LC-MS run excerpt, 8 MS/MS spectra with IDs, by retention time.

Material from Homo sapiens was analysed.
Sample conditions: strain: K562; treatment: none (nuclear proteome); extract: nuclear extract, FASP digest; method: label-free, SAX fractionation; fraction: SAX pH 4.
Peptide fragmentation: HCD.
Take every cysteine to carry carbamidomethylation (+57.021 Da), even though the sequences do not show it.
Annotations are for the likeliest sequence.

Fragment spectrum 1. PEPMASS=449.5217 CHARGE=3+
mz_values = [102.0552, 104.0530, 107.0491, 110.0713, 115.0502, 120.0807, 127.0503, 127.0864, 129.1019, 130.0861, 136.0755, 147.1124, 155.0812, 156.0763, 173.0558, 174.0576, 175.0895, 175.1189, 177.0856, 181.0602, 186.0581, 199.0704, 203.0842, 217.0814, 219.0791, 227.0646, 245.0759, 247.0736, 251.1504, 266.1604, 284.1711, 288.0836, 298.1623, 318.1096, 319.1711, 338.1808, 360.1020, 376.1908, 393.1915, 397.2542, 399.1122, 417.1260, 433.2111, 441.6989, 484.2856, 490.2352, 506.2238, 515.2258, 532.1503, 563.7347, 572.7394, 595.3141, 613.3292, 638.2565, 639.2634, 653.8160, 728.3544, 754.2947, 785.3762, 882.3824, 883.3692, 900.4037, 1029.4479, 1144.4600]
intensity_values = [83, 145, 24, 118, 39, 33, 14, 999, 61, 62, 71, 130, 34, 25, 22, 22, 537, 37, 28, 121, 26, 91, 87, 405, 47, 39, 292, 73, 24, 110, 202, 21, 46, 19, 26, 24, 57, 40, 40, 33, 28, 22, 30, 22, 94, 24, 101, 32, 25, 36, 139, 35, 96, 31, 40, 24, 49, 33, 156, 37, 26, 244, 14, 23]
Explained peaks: y1 (147.1124), y2 (284.1711), y3 (397.2542), y4 (484.2856), y5 (613.3292), y6 (728.3544), y7 (785.3762), y7(2+) (393.1915), y8 (900.4037), y9 (1029.4479), y9(2+) (515.2258), y10(2+) (572.7394), y11(2+) (638.2565), b2 (203.0842), b3 (318.1096), y1-18 (129.1019), y1-17 (130.0861), y2-18 (266.1604), y5-18 (595.3141), y5-18(2+) (298.1623), y8-17 (883.3692), y8-18(2+) (441.6989), y9-18(2+) (506.2238), y10-18(2+) (563.7347), a2 (175.0895), DG internal (173.0558), ES-18 internal (199.0704), ES internal (217.0814), MD-28 internal (219.0791), DE-18 internal (227.0646), DE internal (245.0759), MD internal (247.0736), IH internal (251.1504), DGD internal (288.0836), SIH internal (338.1808), DED internal (360.1020), DEDG internal (417.1260), E immonium (102.0552), M immonium (104.0530), H immonium (110.0713)
Top hit: AMDEDGDESIHK 99%

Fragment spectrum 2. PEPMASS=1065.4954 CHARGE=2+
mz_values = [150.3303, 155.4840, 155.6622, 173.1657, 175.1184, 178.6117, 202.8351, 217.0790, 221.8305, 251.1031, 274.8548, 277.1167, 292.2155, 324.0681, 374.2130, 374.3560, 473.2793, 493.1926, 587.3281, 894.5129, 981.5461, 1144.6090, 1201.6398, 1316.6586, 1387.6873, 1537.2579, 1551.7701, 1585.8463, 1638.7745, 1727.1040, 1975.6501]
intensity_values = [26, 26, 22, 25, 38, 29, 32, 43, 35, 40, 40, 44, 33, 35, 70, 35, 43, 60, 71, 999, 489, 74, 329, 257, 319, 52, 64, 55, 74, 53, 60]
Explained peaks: y1 (175.1184), y3 (374.2130), y4 (473.2793), y5 (587.3281), y8 (894.5129), y9 (981.5461), y10 (1144.6090), y11 (1201.6398), y12 (1316.6586), y13 (1387.6873), b2 (277.1167), b4 (493.1926), SY internal (251.1031)
Top hit: FEDTSYADGYSPPLNVAQR 99%

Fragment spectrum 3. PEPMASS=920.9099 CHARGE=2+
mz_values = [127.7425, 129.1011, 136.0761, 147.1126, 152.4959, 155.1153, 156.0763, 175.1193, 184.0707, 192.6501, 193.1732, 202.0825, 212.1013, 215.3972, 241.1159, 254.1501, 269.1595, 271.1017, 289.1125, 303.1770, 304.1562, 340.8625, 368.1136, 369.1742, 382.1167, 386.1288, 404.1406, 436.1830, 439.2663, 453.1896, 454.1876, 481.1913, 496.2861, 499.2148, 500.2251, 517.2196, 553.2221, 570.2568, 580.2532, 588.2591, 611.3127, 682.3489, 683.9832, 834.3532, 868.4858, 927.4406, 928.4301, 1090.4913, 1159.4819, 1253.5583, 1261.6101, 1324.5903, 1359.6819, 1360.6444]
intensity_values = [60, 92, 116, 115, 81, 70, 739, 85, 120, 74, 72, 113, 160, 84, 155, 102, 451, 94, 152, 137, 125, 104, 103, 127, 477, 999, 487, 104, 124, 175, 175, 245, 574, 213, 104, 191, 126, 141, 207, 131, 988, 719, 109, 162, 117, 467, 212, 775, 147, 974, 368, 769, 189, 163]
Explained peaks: y1 (156.0763), y2 (269.1595), y4 (439.2663), y5 (496.2861), y6 (611.3127), y7 (682.3489), y9 (927.4406), y10 (1090.4913), y11 (1253.5583), y12 (1324.5903), b4 (404.1406), b5 (517.2196), b6 (588.2591), b10 (1159.4819), b4-18 (386.1288), b5-18 (499.2148), b6-18 (570.2568), a3 (289.1125), SN-18 internal (184.0707), SN internal (202.0825), Y immonium (136.0761)
Top hit: DSNSLAYYNMAN(deam)GAVIH 99%

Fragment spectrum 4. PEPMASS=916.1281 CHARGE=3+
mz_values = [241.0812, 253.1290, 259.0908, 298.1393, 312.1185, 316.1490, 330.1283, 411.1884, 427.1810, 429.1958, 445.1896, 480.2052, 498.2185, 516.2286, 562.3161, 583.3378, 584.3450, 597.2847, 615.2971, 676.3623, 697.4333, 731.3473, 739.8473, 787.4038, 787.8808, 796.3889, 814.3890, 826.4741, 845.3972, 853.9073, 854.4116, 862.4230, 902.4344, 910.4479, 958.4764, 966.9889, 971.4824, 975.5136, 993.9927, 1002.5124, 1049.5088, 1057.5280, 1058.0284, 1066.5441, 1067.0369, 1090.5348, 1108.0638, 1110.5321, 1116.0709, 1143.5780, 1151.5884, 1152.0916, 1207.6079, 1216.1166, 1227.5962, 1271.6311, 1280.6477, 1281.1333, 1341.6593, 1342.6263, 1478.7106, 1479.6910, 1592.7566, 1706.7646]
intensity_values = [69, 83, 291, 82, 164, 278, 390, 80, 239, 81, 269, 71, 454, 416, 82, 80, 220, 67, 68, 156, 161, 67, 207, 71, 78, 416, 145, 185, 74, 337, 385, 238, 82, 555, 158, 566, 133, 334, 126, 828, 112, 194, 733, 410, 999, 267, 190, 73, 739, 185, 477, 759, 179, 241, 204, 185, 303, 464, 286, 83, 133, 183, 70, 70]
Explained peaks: y4 (562.3161), y5 (676.3623), y7 (862.4230), y8 (975.5136), y9 (1090.5348), y10 (1227.5962), y12 (1478.7106), y12(2+) (739.8473), y13(2+) (796.3889), y14(2+) (853.9073), y15(2+) (910.4479), y16(2+) (966.9889), y17(2+) (1002.5124), y18(2+) (1066.5441), y19(2+) (1116.0709), y20(2+) (1151.5884), y21(2+) (1216.1166), y22(2+) (1280.6477), b3 (316.1490), b4 (445.1896), b5 (516.2286), b6 (615.2971), b8 (814.3890), b18(2+) (971.4824), y6-18 (787.4038), y7-17 (845.3972), y8-17 (958.4764), y12-17(2+) (731.3473), y13-17(2+) (787.8808), y17-17(2+) (993.9927), y18-18(2+) (1057.5280), y18-17(2+) (1058.0284), y21-17(2+) (1207.6079), y22-18(2+) (1271.6311), b3-18 (298.1393), b4-18 (427.1810), b5-18 (498.2185), b6-18 (597.2847), EE-18 internal (241.0812), EE internal (259.0908), EEA-18 internal (312.1185), EEA internal (330.1283), VEEA internal (429.1958), y14(2+) iso1 (854.4116), y18(2+) iso1 (1067.0369), y20(2+) iso1 (1152.0916)
Top hit: SVEEAVQALIDLHNHDLGENHHLR 99%

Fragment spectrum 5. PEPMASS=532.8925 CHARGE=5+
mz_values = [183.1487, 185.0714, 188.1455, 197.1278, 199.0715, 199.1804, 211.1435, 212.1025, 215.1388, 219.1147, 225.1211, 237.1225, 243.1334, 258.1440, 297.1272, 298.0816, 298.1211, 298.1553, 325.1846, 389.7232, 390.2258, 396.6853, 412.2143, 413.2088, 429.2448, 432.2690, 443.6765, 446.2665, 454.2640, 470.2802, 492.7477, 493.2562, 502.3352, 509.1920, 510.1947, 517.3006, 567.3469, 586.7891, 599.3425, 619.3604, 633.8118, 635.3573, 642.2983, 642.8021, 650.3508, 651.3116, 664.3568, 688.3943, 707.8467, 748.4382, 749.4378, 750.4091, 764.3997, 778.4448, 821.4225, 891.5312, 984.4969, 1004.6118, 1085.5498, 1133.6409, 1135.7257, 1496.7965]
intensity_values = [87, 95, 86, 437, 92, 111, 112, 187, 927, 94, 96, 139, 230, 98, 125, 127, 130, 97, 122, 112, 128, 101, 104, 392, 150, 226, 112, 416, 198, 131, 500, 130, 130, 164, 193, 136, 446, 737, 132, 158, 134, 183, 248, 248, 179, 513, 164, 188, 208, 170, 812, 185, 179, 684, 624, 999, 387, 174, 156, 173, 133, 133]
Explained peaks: y3 (413.2088), y6 (764.3997), y7 (821.4225), y8 (984.4969), y8(2+) (492.7477), y9 (1085.5498), y10(2+) (586.7891), y11(2+) (651.3116), y12(2+) (707.8467), b2 (243.1334), b10 (1133.6409), y2-18 (258.1440), y11-18(2+) (642.2983), y11-17(2+) (642.8021), b2-18 (225.1211), a2 (215.1388), IPN internal (325.1846), IKPD internal (454.2640)
Top hit: EIPNIKPDILIIESTYGTHIHEK 90%

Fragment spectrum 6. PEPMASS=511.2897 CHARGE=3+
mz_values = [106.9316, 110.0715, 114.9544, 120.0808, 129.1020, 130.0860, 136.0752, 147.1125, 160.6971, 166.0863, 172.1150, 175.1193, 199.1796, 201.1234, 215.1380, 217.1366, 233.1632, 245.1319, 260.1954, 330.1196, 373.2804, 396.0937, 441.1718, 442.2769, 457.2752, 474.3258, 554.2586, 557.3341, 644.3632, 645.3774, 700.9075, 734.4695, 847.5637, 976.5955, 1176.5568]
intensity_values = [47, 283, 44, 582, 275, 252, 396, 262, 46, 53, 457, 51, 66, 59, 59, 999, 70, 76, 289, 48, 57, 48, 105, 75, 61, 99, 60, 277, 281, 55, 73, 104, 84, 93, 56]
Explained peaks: y1 (147.1125), y2 (260.1954), y3 (373.2804), y4 (474.3258), y6 (734.4695), y7 (847.5637), y8 (976.5955), y9(2+) (557.3341), y11(2+) (644.3632), y12(2+) (700.9075), b2 (245.1319), y1-18 (129.1020), y1-17 (130.0860), a2 (217.1366), IS internal (201.1234), IT internal (215.1380), SSHE internal (441.1718), H immonium (110.0715), F immonium (120.0808)
Top hit: MISSHELFITLLK 99%

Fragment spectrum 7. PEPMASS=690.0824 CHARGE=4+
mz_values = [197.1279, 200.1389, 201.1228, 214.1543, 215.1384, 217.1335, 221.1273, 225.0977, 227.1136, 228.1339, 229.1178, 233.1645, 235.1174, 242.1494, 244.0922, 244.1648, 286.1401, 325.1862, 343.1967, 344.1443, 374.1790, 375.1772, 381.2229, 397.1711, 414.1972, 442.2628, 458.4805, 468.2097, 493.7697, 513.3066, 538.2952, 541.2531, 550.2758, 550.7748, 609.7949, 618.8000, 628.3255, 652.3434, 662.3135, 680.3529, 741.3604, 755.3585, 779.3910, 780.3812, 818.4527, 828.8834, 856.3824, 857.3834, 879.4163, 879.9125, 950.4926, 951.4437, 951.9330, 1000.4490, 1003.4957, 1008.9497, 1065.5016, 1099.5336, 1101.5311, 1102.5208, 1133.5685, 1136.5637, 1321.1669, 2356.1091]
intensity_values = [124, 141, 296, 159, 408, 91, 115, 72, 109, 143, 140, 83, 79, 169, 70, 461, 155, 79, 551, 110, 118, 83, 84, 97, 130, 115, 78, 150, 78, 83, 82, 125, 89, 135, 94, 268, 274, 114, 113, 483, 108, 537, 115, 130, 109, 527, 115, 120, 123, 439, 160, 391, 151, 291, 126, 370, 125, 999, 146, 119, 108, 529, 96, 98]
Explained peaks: y2 (244.1648), y3 (381.2229), y4 (541.2531), y6 (741.3604), y9 (1099.5336), y9(2+) (550.2758), y10(2+) (618.8000), y11(2+) (662.3135), y12(2+) (755.3585), y13(2+) (828.8834), y14(2+) (879.4163), y16(2+) (951.4437), y17(2+) (1008.9497), y18(2+) (1065.5016), b2 (215.1384), b3 (343.1967), b4 (442.2628), b5 (513.3066), b6 (628.3255), b11 (1101.5311), y10-18(2+) (609.7949), b2-18 (197.1279), b3-18 (325.1862), b18-17(2+) (1000.4490), QV-28 internal (200.1389), SL internal (201.1228), LQ-28 internal (214.1543), SH internal (225.0977), QV internal (228.1339), DI internal (229.1178), HP internal (235.1174), LQ internal (242.1494), VAD internal (286.1401), DID internal (344.1443), QVAD internal (414.1972)
Top hit: TLQVADIDGSTFWSHPFNSLCHPK 99%

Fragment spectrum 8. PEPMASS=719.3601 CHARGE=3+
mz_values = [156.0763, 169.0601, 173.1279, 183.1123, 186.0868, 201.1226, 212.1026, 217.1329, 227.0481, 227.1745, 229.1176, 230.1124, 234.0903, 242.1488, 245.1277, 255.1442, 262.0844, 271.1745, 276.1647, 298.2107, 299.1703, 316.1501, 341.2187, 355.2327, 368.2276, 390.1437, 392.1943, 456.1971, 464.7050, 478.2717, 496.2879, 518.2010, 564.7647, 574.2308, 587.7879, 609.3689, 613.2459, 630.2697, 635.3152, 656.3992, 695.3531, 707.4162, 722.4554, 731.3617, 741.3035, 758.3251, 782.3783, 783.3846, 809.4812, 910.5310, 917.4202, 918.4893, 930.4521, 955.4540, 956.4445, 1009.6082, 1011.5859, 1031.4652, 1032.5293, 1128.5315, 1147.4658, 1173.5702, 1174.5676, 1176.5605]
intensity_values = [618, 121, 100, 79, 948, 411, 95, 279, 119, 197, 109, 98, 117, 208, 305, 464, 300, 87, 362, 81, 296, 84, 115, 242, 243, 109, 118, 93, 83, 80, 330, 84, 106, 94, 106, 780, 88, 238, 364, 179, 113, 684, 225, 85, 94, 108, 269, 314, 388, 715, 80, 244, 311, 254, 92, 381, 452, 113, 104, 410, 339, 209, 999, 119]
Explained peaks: y1 (156.0763), y2 (255.1442), y3 (368.2276), y4 (496.2879), y5 (609.3689), y6 (722.4554), y7 (809.4812), y8 (910.5310), y9 (1009.6082), b2 (186.0868), b3 (299.1703), b6 (630.2697), b7 (758.3251), b10 (1147.4658), y4-18 (478.2717), b2-17 (169.0601), b6-17 (613.2459), b7-17 (741.3035), a3 (271.1745), LS-28 internal (173.1279), LS-18 internal (183.1123), LS internal (201.1226), TQ-18 internal (212.1026), LL internal (227.1745), TQ internal (230.1124), CT-28 internal (234.0903), LQ internal (242.1488), CT internal (262.0844), LSD internal (316.1501), QLV internal (341.2187), LLQ internal (355.2327), QCT internal (390.1437), QCTQ internal (518.2010)
Top hit: ANLSDEQCTQVTSLLQLVH 99%